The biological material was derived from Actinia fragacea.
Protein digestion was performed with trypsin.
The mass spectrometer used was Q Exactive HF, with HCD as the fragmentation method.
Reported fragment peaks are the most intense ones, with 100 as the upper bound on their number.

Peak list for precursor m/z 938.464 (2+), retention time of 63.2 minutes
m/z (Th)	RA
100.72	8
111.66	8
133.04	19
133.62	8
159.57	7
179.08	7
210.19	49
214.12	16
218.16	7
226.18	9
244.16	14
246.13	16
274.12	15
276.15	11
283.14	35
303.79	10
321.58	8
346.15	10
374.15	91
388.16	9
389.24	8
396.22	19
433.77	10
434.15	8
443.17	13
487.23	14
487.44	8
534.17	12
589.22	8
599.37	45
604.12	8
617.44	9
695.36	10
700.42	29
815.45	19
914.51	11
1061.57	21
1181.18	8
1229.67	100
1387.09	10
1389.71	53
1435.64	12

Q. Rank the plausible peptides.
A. VNC(+57.02)IC(+57.02)PAFVDTPLLEK
Probability: 99%
Competing matches: none

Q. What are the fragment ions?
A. 1229.67 = y_11 | 374.15 = b_3 | 1389.71 = y_12 | 599.37 = y_5 | 700.42 = y_6 | 1061.57 = y_9 | 815.45 = y_7 | 133.04 = immonium C(cam) | 214.12 = b_2 | 246.13 = internal-C(+57.02)I-CO | 274.12 = internal-C(+57.02)I | 487.23 = b_4 | 914.51 = y_8 | 276.15 = y_2 | 346.15 = a_3 | 695.36 = y_12++ | 388.16 = internal-NC(+57.02)I | 389.24 = y_3 | 434.15 = internal-C(+57.02)IC(+57.02)

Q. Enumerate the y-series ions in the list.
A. y2, y3, y5, y6, y7, y8, y9, y11 and y12.

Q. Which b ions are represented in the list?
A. b2, b3 and b4.

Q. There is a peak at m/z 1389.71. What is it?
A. The ion observed at m/z 1389.71 is y_12. It represents the last 12 residues (CPAFVDTPLLEK), charge 1+.

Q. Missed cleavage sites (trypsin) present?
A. Zero missed sites.